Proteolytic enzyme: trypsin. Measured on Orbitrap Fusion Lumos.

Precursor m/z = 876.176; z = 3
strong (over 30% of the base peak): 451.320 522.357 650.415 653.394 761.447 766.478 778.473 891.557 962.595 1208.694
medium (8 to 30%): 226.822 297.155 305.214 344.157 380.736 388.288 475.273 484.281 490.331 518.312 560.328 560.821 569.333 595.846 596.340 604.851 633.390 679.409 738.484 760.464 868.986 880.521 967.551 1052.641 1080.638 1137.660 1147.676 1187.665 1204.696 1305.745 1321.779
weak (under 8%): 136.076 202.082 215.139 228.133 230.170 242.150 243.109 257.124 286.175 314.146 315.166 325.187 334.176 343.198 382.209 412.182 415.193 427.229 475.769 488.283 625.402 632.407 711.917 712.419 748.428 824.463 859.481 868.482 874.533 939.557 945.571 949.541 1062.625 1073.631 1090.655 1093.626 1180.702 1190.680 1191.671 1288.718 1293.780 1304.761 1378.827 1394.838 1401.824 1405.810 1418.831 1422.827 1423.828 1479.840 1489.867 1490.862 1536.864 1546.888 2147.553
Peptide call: K(+304.21)GYINSLGALTGGQALQQAK(+304.21) (90%); else (+304.21)-KGYINSLGALTGGQALQQAK(+304.21) (10%)
Mods: a TMTpro tag on K1 and a TMTpro tag on K20 | Matched intensity: 89% | Backbone bonds with an ion: 18 of 19 | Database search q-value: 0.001 | Stretches of unproven order: K1-G2
Marked peaks (top candidate): 522.357 is y2; 451.320 is y1; 650.415 is y3; 778.473 is y4; 891.557 is y5; 653.394 is b3; 766.478 is b4; 761.447 is y4-17; 1208.694 is b9; 962.595 is y6; 596.340 is b9-17^2; 1204.696 is y9; 604.851 is b9^2; 1080.638 is b7; 1305.745 is y10; 880.521 is b5; 633.390 is y3-17; 560.821 is b8-17^2; 967.551 is b6; 1321.779 is b10; 595.846 is b9-18^2; 569.333 is b8^2; 484.281 is b6^2; 1137.660 is b8; 1147.676 is y8; 868.986 is b15^2 isotope; 490.331 is b2; 560.328 is b8-18^2; 475.273 is b6-18^2; 305.214 is cleaved tag; 760.464 is y4-18; 297.155 is int INS-18; 1052.641 is a7; 344.157 is int TGGQ; 738.484 is a4; 1187.665 is y9-17; 242.150 is int LQ; 475.769 is b6-17^2; 868.482 is b15^2; 1062.625 is b7-18; 136.076 is imm(Y); 712.419 is b11^2 isotope; 632.407 is y3-18; 625.402 is a3; 711.917 is b11^2; 949.541 is b6-18; 257.124 is int QQ; 1180.702 is a9; 314.146 is int GGQA; 1418.831 is y11; 228.133 is int IN; 202.082 is int NS; 1288.718 is y10-17; 859.481 is b15-18^2; 1546.888 is y13; 1090.655 is y7; 343.198 is int GALT; 243.109 is int GGQ; 945.571 is y6-17; 334.176 is int GYI; 315.166 is int INS; 215.139 is int LT; 874.533 is y5-17; 1423.828 is b11 isotope; 1422.827 is b11; 286.175 is int ALT; 1073.631 is y7-17; 939.557 is a6; 1536.864 is b13; 1479.840 is b12; 1490.862 is y12 isotope; 1191.671 is b9-17; 1293.780 is a10; 1190.680 is b9-18; 1304.761 is b10-17; 1405.810 is b11-17; 1489.867 is y12; 1394.838 is a11